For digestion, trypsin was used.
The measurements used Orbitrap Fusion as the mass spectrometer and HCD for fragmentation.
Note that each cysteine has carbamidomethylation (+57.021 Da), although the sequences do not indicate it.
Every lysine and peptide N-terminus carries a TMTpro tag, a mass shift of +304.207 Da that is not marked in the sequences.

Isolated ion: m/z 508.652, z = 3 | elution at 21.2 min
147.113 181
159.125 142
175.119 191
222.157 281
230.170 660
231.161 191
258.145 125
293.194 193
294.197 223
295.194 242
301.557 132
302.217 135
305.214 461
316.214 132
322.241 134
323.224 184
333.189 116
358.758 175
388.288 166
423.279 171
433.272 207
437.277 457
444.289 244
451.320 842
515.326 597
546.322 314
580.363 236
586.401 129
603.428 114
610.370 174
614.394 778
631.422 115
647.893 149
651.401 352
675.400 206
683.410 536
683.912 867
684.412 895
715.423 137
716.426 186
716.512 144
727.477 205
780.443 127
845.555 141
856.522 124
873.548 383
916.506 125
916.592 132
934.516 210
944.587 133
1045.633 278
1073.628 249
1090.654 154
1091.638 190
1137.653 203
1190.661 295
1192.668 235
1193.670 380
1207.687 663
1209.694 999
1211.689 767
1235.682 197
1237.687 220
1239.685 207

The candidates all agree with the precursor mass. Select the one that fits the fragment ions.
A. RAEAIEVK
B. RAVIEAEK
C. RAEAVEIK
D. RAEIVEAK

Answer: B
A count of matched b and y ions gives 3 for A, 11 for B, 3 for C and 6 for D.

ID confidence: 0.99
Identified fragments:
451.32  y1
580.36  y2
651.40  y3
780.44  y4
231.16  b1^2
631.42  b3
316.21  b3^2
873.55  b5
437.28  b5^2
944.59  b6
1073.63  b7
515.33  b2-NH3
614.39  b3-NH3
727.48  b4-NH3
856.52  b5-NH3
603.43  a3
845.56  a5
916.59  a6
1045.63  a7
305.21  tag ion